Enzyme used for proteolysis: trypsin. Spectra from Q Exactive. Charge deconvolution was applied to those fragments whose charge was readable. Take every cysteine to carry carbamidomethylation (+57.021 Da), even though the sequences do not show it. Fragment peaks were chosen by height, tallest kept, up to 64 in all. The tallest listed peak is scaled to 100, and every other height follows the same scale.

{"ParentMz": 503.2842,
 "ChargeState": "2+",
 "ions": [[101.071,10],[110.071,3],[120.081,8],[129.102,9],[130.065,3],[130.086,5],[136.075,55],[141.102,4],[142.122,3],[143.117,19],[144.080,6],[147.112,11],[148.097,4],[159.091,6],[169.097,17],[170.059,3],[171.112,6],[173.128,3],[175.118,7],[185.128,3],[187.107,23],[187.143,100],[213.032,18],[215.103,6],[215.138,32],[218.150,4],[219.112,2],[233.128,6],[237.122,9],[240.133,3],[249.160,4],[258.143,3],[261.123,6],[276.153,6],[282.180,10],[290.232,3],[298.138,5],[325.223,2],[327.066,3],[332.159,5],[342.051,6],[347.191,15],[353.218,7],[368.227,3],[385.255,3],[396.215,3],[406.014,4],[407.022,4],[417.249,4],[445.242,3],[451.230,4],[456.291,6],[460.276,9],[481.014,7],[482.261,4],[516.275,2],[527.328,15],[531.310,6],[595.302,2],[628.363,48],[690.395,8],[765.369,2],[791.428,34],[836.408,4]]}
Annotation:
147.112 → y(1)
276.153 → y(2)
347.191 → y(3)
460.276 → y(4)
531.310 → y(5)
628.363 → y(6)
791.428 → y(7)
396.215 → y(7)++
215.138 → b(2)
129.102 → y(1)-H2O
130.086 → y(1)-NH3
258.143 → y(2)-H2O
187.143 → a(2)
141.102 → internal PA-CO
169.097 → internal PA
185.128 → internal AI
233.128 → internal YP-CO
261.123 → internal YP
282.180 → internal PAI
332.159 → internal YPA
353.218 → internal PAIA
445.242 → internal LYPA
482.261 → internal PAIAE
136.075 → Y immonium
Match: TLYPAIAEK [99%]
Calculated mass: 1004.5542 Da
Precursor error: -0.4 ppm
Bonds covered: 7 of 8
Order not fixed by the main ion series: T1-L2